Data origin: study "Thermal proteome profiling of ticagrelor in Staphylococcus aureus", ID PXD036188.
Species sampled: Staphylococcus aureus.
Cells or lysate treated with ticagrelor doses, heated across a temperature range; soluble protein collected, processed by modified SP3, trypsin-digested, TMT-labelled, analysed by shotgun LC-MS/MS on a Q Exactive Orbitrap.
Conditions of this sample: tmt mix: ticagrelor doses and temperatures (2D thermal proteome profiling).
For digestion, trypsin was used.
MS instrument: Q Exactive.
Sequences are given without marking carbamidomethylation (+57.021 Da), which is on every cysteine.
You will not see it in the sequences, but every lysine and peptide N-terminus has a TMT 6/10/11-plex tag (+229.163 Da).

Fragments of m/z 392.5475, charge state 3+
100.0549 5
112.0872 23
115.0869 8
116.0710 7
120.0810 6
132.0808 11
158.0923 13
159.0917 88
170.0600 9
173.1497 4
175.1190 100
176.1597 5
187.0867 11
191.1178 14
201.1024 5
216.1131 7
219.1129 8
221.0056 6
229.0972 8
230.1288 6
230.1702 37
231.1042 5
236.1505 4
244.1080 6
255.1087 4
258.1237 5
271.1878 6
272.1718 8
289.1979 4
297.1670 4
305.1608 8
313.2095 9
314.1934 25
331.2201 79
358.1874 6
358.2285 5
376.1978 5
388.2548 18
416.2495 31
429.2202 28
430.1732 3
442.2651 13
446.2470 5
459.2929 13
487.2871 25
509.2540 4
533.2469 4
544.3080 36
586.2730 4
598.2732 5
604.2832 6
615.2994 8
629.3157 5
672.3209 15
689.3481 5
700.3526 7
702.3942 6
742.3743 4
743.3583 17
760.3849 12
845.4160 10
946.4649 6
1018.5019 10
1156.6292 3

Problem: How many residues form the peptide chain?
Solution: The peptide is 7 residues long.

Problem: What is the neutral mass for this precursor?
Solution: 1174.621 Da, i.e. (m/z − 1.00728) × 3.

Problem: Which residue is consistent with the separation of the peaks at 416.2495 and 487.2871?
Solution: The difference is 71.0376, which corresponds to alanine (A), residue mass 71.0371.

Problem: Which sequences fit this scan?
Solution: {"WAGWDRR": "99%"}

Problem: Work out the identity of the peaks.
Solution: 112.0872: immonium R-NH3; 158.0923: y1-NH3; 159.0917: immonium W; 175.1190: y1; 216.1131: GW-CO internal; 230.1702: tag ion; 244.1080: GW internal; 313.2095: y2-H2O; 314.1934: y2-NH3; 331.2201: y2; 388.2548: a1; 416.2495: b1; 429.2202: y3-NH3; 430.1732: AGWD internal; 446.2470: y3; 459.2929: a2; 487.2871: b2; 544.3080: b3; 615.2994: y4-NH3; 672.3209: y5-NH3; 689.3481: y5; 742.3743: y6-H2O; 743.3583: y6-NH3; 760.3849: y6; 845.4160: b5

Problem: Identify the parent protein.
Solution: Lysyl endopeptidase (Q7M135, Lysobacter enzymogenes), residues 131 to 137; it is shared, with other genes numbering 1.

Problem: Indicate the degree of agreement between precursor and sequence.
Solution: Calculated m/z 392.5472 implies an error of +0.7 ppm.